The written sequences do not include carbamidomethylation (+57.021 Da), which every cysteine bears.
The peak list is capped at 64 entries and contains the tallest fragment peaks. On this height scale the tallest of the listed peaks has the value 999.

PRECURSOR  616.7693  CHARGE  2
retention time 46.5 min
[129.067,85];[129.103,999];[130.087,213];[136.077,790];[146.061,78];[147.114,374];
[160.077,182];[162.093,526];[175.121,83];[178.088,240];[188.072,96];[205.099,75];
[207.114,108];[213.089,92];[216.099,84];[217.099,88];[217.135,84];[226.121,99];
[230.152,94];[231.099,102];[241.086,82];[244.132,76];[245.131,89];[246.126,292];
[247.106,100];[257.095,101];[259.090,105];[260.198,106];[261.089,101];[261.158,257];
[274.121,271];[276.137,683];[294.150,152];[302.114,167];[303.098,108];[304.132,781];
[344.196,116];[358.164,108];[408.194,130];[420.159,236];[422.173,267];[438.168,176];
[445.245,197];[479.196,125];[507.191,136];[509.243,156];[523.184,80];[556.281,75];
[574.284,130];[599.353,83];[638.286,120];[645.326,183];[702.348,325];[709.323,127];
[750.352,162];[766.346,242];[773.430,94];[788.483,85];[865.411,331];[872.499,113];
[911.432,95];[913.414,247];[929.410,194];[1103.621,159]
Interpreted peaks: 129.103 [y1-H2O], 130.087 [y1-NH3], 136.077 [imm Y], 147.114 [y1], 162.093 [a1], 230.152 [y2-CH4SO], 276.137 [a2], 294.150 [y2], 304.132 [b2], 344.196 [y3-CH4SO], 408.194 [y3], 445.245 [y4-CH4SO], 507.191 [b4-NH3], 509.243 [y4], 574.284 [y5-CH4SO], 638.286 [y5], 645.326 [y6-CH4SO], 702.348 [y7-CH4SO], 709.323 [y6], 766.346 [y7], 865.411 [y8-CH4SO], 929.410 [y8]
Candidates, best first:
1) [+26.0157]-YNYGAETNM[+15.9949]K [0.85]
2) other [0.15]
Theoretical neutral mass: 1231.5179 Da; Precursor mass error: +5.0 ppm; Intensity explained: 56%; Protein match: Egg-specific protein (693022, Q17219); Residues: 466-475; Protein's organism: Bombyx mori; Neutral mass: 1231.524 Da; Stretches of unproven order: Y1-N2

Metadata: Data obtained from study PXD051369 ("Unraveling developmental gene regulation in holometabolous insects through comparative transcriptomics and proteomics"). Organism: Bombyx mori. Recorded for this sample: material: whole animal; time: egg, freshly laid (white); stage: egg. Protease used: trypsin. For these measurements the instrument was Orbitrap Exploris 480 and fragmentation was done by HCD.